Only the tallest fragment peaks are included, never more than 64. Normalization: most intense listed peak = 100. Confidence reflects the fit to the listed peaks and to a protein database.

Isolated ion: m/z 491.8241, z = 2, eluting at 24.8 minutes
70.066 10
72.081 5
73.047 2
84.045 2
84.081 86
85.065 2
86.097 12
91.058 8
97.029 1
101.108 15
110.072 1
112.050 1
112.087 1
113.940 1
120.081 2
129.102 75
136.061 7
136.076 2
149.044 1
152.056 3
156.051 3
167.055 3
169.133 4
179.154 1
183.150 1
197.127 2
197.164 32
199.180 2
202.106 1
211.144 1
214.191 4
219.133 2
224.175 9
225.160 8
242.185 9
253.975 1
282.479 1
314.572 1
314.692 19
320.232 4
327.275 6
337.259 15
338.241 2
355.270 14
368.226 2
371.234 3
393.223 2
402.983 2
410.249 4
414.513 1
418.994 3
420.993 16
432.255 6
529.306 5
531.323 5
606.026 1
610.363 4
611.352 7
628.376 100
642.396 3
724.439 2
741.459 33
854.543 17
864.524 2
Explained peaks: 219.133 is y2 +TV, 432.255 is y4 +GR, 531.323 is y5 +V, 628.376 is y6 +P, 314.692 is y6^2+, 741.459 is y7 +L, 371.234 is y7^2+, 854.543 is y8 +L, 242.185 is b2 +KL, 355.270 is b3 +L, 610.363 is y6-H2O, 611.352 is y6-NH3, 724.439 is y7-NH3, 224.175 is b2-H2O, 225.160 is b2-NH3, 337.259 is b3-H2O, 338.241 is b3-NH3, 101.108 is a1, 214.191 is a2, 327.275 is a3, 169.133 is internal PV-CO, 183.150 is internal LP-CO, 197.127 is internal PV, 211.144 is internal LP, 410.249 is internal PVGR, 70.066 is P immonium, 72.081 is V immonium, 84.081 is K-NH3 immonium, 86.097 is L/I immonium, 112.087 is R-NH3 immonium
Putative IDs:
#1 KLLPVGRTV, probability 99%
Modifications: none
Molecular formula: C45H83N13O11
Observed mass: 981.634 Da
Residues the ladder does not order: G6-R7, T8-V9

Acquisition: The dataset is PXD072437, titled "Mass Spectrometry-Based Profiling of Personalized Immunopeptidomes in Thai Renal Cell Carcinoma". Species sampled: Homo sapiens. Tissue pulverised and lysed; HLA class I complexes immunopurified with W6/32 antibody on Protein G; peptides eluted in 10% acetic acid; offline RP-HPLC into 11 pooled fractions; nano LC-MS/MS on Q Exactive, label-free. Sample details: material: kidney tumour tissue; clinical group: renal cell carcinoma; extract: HLA class I immunopeptides (W6/32 immunoprecipitation); fraction: 2. The peptides were not produced by a protease digestion step. Measurements were performed with Q Exactive HF as the instrument.